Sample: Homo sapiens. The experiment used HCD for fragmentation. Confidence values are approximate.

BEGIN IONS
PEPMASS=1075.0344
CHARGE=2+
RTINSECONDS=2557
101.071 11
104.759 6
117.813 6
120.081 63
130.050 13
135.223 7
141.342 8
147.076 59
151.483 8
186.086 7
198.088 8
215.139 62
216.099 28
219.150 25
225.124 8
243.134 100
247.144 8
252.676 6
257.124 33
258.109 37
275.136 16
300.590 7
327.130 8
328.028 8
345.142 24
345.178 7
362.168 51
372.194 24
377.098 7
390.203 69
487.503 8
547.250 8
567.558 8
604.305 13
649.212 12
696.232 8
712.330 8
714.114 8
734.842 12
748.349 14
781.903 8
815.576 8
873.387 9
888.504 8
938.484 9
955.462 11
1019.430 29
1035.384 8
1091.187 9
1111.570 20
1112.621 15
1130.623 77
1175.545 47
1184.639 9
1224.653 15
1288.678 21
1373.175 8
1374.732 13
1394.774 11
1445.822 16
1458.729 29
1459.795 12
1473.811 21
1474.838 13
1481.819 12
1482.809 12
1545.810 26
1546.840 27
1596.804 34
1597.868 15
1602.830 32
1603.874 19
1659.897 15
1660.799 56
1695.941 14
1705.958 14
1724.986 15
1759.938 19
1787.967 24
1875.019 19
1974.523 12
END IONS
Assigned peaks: y1 147.08, y2 275.14, y3 362.17, y5 547.25, y9 1019.43, y10 1175.55, y13 1458.73, y15 1660.80, b2 243.13, b3 390.20, b5 604.31, b7 748.35, b10 1130.62, b12 1374.73, b14 1602.83, y1-NH3 130.05, y2-H2O 257.12, y2-NH3 258.11, y3-NH3 345.14, y15-CH4SO 1596.80, b2-H2O 225.12, b3-H2O 372.19, b10-H2O 1112.62, a2 215.14, int. GQ 186.09, int. QS-H2O 198.09, int. QS 216.10, int. FV-CO 219.15, int. FV 247.14, Q immonium 101.07, F immonium 120.08
Best match: ELFVDSGLLRPM(+15.99)VEGQSQQ
Estimated confidence: 99%
Close rivals: none close
Chemical formula: C92H149N25O32S; Species: Homo sapiens